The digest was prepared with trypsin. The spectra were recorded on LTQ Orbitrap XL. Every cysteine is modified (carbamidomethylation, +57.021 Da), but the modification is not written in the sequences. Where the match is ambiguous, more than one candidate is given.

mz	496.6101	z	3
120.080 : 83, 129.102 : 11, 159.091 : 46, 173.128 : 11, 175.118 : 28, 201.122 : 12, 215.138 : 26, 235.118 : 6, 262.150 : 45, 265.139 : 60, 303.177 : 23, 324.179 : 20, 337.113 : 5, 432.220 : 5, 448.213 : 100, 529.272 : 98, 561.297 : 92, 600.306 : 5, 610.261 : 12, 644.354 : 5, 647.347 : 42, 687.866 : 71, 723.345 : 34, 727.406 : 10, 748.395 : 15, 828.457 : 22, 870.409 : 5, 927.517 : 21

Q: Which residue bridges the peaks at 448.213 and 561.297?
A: Measured gap 113.084 versus residue mass 113.084: a match to leucine or isoleucine (L/I).

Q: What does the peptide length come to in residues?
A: Peptide length = 13 residues.

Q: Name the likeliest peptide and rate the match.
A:
  LSQRLETVLGESR 0.99

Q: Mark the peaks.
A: y4 448.213; y5 561.297; y12^2 687.866; y2 262.150; y1 175.118; b7 828.457; b8 927.517; b2 201.122; a2 173.128; b6 727.406; y11^2 644.354

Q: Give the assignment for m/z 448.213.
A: m/z 448.213 is labelled y4, which refers to the last 4 residues (GESR), charge 1+.